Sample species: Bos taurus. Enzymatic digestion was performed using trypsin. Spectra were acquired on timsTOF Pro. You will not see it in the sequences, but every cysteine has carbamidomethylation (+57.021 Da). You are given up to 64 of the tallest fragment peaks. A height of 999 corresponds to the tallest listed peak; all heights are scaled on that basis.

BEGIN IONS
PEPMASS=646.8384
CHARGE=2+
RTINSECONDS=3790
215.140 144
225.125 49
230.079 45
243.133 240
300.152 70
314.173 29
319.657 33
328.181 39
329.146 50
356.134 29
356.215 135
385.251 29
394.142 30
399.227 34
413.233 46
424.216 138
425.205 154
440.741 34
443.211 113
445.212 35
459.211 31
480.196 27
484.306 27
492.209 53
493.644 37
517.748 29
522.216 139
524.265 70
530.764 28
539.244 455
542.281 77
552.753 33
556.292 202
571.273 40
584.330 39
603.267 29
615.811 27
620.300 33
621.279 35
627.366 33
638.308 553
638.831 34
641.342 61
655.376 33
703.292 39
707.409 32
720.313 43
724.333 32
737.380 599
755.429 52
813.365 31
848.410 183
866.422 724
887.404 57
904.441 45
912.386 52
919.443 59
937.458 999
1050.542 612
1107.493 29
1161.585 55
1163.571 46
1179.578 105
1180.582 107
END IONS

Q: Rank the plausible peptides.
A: LELAEVVDNYK [confident]

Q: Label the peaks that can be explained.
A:
* 215.140 = a2
* 225.125 = b2-H2O
* 243.133 = b2
* 300.152 = AEV internal
* 319.657 = y5++
* 329.146 = VDN internal
* 356.215 = b3
* 424.216 = y3
* 425.205 = y7-NH3++
* 443.211 = ELAE internal
* 492.209 = VDNY internal
* 522.216 = y4-NH3
* 539.244 = y4
* 556.292 = b5
* 620.300 = y5-H2O
* 621.279 = y5-NH3
* 638.308 = y5
* 737.380 = y6
* 848.410 = y7-H2O
* 866.422 = y7
* 919.443 = y8-H2O
* 937.458 = y8
* 1050.542 = y9
* 1161.585 = y10-H2O
* 1179.578 = y10
* 1180.582 = y10 isotope

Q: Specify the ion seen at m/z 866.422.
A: Ion y7 is the peak at m/z 866.422: the last 7 residues (EVVDNYK), charge 1+.

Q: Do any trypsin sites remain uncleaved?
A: Missed cleavages: none.

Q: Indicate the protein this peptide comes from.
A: Tax1-binding protein 1 homolog (TAX1BP1, Q2KJE0), residues 578 to 588.

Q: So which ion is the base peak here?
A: Assignment for m/z 937.458: y8, i.e. the last 8 residues (AEVVDNYK), charge 1+.